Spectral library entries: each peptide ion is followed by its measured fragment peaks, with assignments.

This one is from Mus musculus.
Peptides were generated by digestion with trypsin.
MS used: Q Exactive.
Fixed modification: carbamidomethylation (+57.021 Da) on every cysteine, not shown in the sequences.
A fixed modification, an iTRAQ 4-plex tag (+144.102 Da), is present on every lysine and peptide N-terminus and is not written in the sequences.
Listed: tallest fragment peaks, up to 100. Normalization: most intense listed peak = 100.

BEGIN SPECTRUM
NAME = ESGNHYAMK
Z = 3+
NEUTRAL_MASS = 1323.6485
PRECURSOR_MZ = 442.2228
       mz Rel. Int. annotation
  110.071       100 immonium H
  112.087         4
  119.049         2
  120.081         9
  127.087         3
  136.076        59 immonium Y
  145.109        20 cleaved tag
  155.082         4
  158.093         9
  162.135         3
  167.082         2
  175.119        28
  183.077         2
  185.092         3
  190.098         3
  198.124         6
  207.113         6 internal YA-CO
  216.098         3
  221.128         2
  224.162         9
  226.119         3
  228.182         5
  229.130         6
  235.108         2 internal YA
  245.173         4
  246.157         7        a1
  246.193         3
  249.123         2
  263.640         2
  273.135         2 internal HY-CO
  273.168         7
  274.152        13        b1
  291.215        63        y1
  301.130         2 internal HY
  301.200         3
  305.161         7
  310.097         6
  311.171         8
  312.154         2
  312.646        22
  315.689         2
  321.160        20
  322.187         3
  326.152         3  b5-H2O^2
  326.644         7  b5-NH3^2
  335.157        12      b5^2
  338.092         4
  351.141         2
  360.199         8
  361.183         3        b2
  369.217         2
  383.156         3
  386.251         2
  388.268        12
  391.718         2
  402.691         3
  406.209         3
  418.205        11        b3
  422.255        41        y2
  428.201         2
  433.728         8
  435.232         3
  435.892         2
  440.225         2
  457.252        18
  461.248         3
  462.173         3
  487.227         7
  491.290         2
  493.293        52        y3
  495.293         2
  498.789         2
  500.260         2
  504.254        17        a4
  514.239         3    b4-H2O
  518.273         2
  524.285         3
  526.275         4
  527.343         2
  530.247         4
  532.249        99        b4
  544.285        16
  562.298         3
  567.287         2
  597.311         5
  611.315        25
  624.287         3
  641.313        11        a5
  652.282         9    b5-NH3
  656.357        15        y4
  669.308        10        b5
  695.347         5
  698.360         2
  721.363        11
  722.349        10
  726.352         3
  738.346         3
  739.374        56
  769.396         3
  842.486         2
END SPECTRUM
Confidence: confident

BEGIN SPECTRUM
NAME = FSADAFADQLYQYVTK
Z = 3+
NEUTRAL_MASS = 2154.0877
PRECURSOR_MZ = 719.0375
       mz Rel. Int. annotation
  101.071         7 immonium Q
  102.055         2
  110.071         3
  119.049         2
  120.081        41 immonium F
  129.065         2
  133.061         7
  136.076        53 immonium Y
  145.108         9 cleaved tag
  159.076         2 internal SA
  159.092         5
  175.119         5
  181.097         7
  187.071         8 internal AD
  191.118         3 internal AF-CO
  197.128         3
  201.123         3 internal VT
  204.098         2
  214.155         3 internal QL-CO
  219.112         3 internal AF
  226.083         4
  228.182         3
  229.118         2
  235.143         5 internal YV-CO
  242.149         2 internal QL
  244.093        17 internal DQ
  246.124         3
  247.107         3
  249.160         5 internal LY-CO
  263.138         2 internal YV
  264.133         5 internal YQ-CO
  274.118         2
  275.102         5
  277.154         2 internal LY
  291.215        42        y1
  292.129        20 internal YQ
  292.178         4        b1
  297.119         2
  301.200         2
  312.155         3
  315.130         7 internal ADQ
  318.659         3
  334.139         5 internal DAF
  348.236         4
  357.177         2 internal DQL
  374.250         4    y2-H2O
  379.209         4        b2
  382.725         5  y5-H2O^2
  390.260         2
  391.196         2 internal QYV
  391.259         2
  392.194        10
  392.262        75        y2
  402.247         2
  404.299         2
  405.213         3 internal QLY
  422.251         2        a3
  427.711        11
  432.236         3    b3-H2O
  450.248        10        b3
  455.191         4 internal YQY
  467.272         3
  473.283         3
  473.321         3    y3-H2O
  474.269         2
  479.248         2
  485.227         2
  489.327         2
  491.330        44        y3
  520.319         2
  564.273         3
  565.274        57        b4
  605.794         4
  608.316         4        a5
  634.309         4
  635.309         5
  636.311       100        b5
  653.393         2
  654.395        42        y4
  737.373         2
  755.385        13        a6
  764.442         6    y5-H2O
  765.429        16    y5-NH3
  781.373         3
  782.453        15        y5
  783.380        56        b6
  854.416        28        b7
  861.409         3
  909.511         2
  910.477         4
  945.516        21        y6
  951.428         2    b8-H2O
  968.441         2
  969.443        28        b8
  986.471        10
 1058.595         4        y7
 1069.508         3        a9
 1096.505         2
 1097.503        27        b9
 1210.586         5       b10
END SPECTRUM
Confidence: confident